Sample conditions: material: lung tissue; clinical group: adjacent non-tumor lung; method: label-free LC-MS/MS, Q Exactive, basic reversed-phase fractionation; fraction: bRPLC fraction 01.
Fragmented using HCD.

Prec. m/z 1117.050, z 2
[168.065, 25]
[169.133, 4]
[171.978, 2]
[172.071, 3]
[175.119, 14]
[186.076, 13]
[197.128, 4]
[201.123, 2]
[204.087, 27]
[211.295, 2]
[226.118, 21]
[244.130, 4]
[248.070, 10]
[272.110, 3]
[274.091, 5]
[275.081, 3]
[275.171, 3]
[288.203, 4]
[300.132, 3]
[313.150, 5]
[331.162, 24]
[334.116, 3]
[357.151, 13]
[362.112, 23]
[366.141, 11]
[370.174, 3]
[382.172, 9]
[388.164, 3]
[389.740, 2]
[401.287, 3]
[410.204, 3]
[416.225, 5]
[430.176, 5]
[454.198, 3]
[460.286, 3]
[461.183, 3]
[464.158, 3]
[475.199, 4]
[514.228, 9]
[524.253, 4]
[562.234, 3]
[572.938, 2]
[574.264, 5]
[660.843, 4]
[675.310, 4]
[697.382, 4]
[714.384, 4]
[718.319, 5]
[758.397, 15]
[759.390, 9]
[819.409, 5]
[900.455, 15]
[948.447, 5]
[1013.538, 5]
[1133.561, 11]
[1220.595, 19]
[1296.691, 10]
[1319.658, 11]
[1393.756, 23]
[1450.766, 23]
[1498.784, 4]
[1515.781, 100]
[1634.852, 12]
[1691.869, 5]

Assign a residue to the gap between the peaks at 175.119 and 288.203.
Peak-to-peak difference 113.084; matches leucine or isoleucine (L/I), residue mass 113.084.

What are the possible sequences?
[+43.0058]-TVSC[+57.0215]NIPVVSGKEC[+57.0215]EEIIR
Match confidence: 99%

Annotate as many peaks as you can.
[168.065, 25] unknown
[169.133, 4] int. PV-28
[171.978, 2] unknown
[172.071, 3] unknown
[175.119, 14] y1
[186.076, 13] unknown
[197.128, 4] int. PV
[201.123, 2] unknown
[204.087, 27] unknown
[211.295, 2] unknown
[226.118, 21] b2-18
[244.130, 4] b2
[248.070, 10] int. SC[+57.0215]
[272.110, 3] unknown
[274.091, 5] unknown
[275.081, 3] int. C[+57.0215]N
[275.171, 3] unknown
[288.203, 4] y2
[300.132, 3] unknown
[313.150, 5] b3-18
[331.162, 24] b3
[334.116, 3] unknown
[357.151, 13] unknown
[362.112, 23] int. SC[+57.0215]N
[366.141, 11] unknown
[370.174, 3] unknown
[382.172, 9] unknown
[388.164, 3] int. C[+57.0215]NI
[389.740, 2] unknown
[401.287, 3] y3
[410.204, 3] unknown
[416.225, 5] unknown
[430.176, 5] unknown
[454.198, 3] unknown
[460.286, 3] unknown
[461.183, 3] int. VSC[+57.0215]N
[464.158, 3] unknown
[475.199, 4] int. SC[+57.0215]NI
[514.228, 9] unknown
[524.253, 4] unknown
[562.234, 3] unknown
[572.938, 2] unknown
[574.264, 5] unknown
[660.843, 4] unknown
[675.310, 4] unknown
[697.382, 4] unknown
[714.384, 4] unknown
[718.319, 5] b6
[758.397, 15] y13^2
[759.390, 9] unknown
[819.409, 5] y6
[900.455, 15] unknown
[948.447, 5] y7
[1013.538, 5] unknown
[1133.561, 11] y9
[1220.595, 19] y10
[1296.691, 10] unknown
[1319.658, 11] y11
[1393.756, 23] unknown
[1450.766, 23] unknown
[1498.784, 4] unknown
[1515.781, 100] y13
[1634.852, 12] unknown
[1691.869, 5] unknown

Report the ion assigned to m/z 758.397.
m/z 758.397 is labelled y13^2, which refers to the last 13 residues (PVVSGKECEEIIR), charge 2+.

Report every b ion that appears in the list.
b2, b3 and b6.

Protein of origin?
Fibrinogen beta chain (FGB, P02675), residues 228 to 246.